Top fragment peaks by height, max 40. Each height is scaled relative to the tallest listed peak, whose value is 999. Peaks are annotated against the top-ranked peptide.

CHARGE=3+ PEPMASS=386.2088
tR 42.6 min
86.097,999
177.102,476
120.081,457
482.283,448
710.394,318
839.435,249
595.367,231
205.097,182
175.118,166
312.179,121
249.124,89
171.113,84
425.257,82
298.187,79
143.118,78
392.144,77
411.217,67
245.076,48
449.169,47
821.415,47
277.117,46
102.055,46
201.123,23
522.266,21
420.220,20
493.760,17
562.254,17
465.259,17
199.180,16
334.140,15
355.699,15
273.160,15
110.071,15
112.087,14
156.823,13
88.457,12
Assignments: 86.097 (imm L/I), 102.055 (imm E), 110.071 (imm H), 112.087 (imm R-NH3), 120.081 (imm F), 143.118 (a(2)), 171.113 (b(2)), 175.118 (y(1)), 177.102 (int(GF-CO)), 205.097 (int(GF)), 245.076 (int(ED)), 249.124 (int(FE-CO)), 277.117 (int(FE)), 298.187 (y(5)(2+)), 312.179 (y(2)), 334.140 (int(GFE)), 355.699 (y(6)(2+)), 392.144 (int(FED)), 411.217 (y(7)-H2O(2+)), 420.220 (y(7)(2+)), 425.257 (y(3)), 449.169 (int(GFED)), 465.259 (y(4)-NH3), 482.283 (y(4)), 493.760 (y(8)(2+)), 522.266 (y(9)(2+)), 562.254 (b(5)), 595.367 (y(5)), 710.394 (y(6)), 821.415 (y(7)-H2O), 839.435 (y(7))
Match: LGFEDLGLHR 99%
Molecular formula: C52H81N15O15; Calculated mass: 1155.6037 Da; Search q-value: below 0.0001; Protein: Acetyltransferase (RAM_32190, A0A9R0P223); Location: 123-132

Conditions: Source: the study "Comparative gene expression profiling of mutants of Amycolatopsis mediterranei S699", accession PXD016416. Sample: Amycolatopsis mediterranei S699. Sample details: material: cells. Protein digestion was performed with trypsin. Mass spectrometer: Q Exactive.